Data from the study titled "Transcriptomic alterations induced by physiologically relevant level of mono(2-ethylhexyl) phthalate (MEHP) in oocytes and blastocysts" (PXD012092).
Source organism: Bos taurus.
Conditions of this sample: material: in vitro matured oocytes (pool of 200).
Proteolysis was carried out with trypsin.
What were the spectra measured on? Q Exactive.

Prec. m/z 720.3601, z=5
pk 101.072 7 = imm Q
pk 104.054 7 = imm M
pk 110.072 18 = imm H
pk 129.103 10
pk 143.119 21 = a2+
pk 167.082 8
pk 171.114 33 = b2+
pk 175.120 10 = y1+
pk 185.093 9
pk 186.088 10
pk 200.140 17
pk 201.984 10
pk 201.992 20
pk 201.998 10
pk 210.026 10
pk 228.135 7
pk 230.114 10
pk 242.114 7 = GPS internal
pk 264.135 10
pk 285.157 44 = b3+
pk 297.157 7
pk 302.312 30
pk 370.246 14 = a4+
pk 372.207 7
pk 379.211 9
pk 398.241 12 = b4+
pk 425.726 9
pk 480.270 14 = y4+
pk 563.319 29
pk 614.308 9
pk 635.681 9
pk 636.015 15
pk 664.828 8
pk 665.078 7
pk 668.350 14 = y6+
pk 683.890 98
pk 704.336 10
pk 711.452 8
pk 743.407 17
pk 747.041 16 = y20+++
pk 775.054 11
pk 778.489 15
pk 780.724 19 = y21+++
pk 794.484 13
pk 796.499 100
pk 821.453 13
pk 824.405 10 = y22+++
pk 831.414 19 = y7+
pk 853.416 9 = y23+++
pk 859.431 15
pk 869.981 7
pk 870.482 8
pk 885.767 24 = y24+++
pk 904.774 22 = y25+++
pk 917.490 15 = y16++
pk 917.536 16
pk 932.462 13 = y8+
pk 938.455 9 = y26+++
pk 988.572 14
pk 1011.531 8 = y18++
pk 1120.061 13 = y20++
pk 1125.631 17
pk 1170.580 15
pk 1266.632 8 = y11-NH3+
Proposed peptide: VANIGTQTTGPSMTGC(cam)STPSRPLLTHTYSTPAHR [secure]
PTMs: carbamidomethylation on C16
Molecular formula: C151H245N47O51S2
Theoretical neutral mass: 3596.7464 Da
Precursor error: +4.9 ppm
Cleavages seen: 17 of 33
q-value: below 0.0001
Protein: Polyadenylate-binding protein (PABPC1L, E1BNB4)
Taxon: Bos taurus
Measured neutral mass: 3596.764 Da
Residues whose order the peaks leave open: V1-A2, G5-T8, G15-C16, S17-T18, P19-H26, S29-T30, P31-H33